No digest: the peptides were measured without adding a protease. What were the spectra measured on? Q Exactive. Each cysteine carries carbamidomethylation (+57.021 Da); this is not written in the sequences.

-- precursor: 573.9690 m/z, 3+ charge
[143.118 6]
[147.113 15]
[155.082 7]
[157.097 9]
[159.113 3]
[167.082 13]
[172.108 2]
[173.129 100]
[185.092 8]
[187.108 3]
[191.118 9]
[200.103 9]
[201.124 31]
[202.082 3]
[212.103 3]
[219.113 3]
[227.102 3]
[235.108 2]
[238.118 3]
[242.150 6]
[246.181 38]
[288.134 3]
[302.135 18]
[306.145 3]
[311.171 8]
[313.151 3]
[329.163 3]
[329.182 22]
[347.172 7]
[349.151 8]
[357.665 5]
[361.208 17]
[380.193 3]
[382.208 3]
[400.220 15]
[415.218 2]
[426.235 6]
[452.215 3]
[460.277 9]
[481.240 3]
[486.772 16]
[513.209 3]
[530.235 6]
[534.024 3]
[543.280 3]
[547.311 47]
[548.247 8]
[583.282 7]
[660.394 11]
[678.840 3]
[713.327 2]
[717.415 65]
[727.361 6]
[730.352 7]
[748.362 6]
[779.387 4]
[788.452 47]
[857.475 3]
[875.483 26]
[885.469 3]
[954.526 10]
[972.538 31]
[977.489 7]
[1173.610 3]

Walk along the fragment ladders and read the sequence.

The precursor m/z of 573.9690 at charge 3+ translates to a neutral mass of 1718.885 Da.

For the y series, read from the C-terminus and start from water plus a proton (19.018):
y1 147.113: +128.095 = K
y2 246.181: +99.068 = V
y3 361.208: +115.027 = D
y4 460.277: +99.069 = V
y5 547.311: +87.034 = S
y6 660.394: +113.083 = L/I
y7 717.415: +57.021 = G
y8 788.452: +71.037 = A
y9 875.483: +87.031 = S
y10 972.538: +97.055 = P
From the end of the y ladder to the whole peptide (MH+): 747.35 = a stretch that the mass alone does not identify

In the b series, reading runs from the N-terminus and begins at a proton (1.007):
b2 201.124: +200.117 = tentatively L/I + S, or T + V, order unknown
b3 329.182: +128.058 = Q
b4 400.220: +71.038 = A
b(n) 748.362: +348.142 = a stretch that the mass alone does not identify

What the steps support is (200.117 Da)QA(348.142 Da)PSAGLSVDVK; they leave the rest open. Each L may be isoleucine.

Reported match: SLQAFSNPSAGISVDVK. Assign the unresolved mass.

SL weighs 200.116, for the gap of 200.117.
FSN weighs 348.143, for the gap of 348.142.
The whole peptide comes to 1718.884 Da, against 1718.885 measured.

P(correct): 99%
Annotated peaks:
  173.129 a2
  717.415 y7
  788.452 y8
  547.311 y5
  246.181 y2
  972.538 y10
  201.124 b2
  875.483 y9
  329.182 b3
  302.135 int SVD
  361.208 y3
  486.772 y10++
  147.113 y1
  400.220 b4
  167.082 int PS-H2O
  660.394 y6
  954.526 y10-H2O
  460.277 y4
  157.097 int PS-CO
  200.103 int QA
  191.118 int AF-CO
  311.171 b3-H2O
  349.151 int FSN
  185.092 int PS
  347.172 int QAF
  730.352 b7-H2O
  242.150 int LQ
  748.362 b7
  426.235 int PSAGI
  187.108 int SV
  313.151 int PSAG
  202.082 int SN
  219.113 int AF
  857.475 y9-H2O
  159.113 int SV-CO
  288.134 int AFS-H2O
  306.145 int AFS
  212.103 int NP
  382.208 b4-H2O
  235.108 int FS
  415.218 int ISVD
  172.108 int QA-CO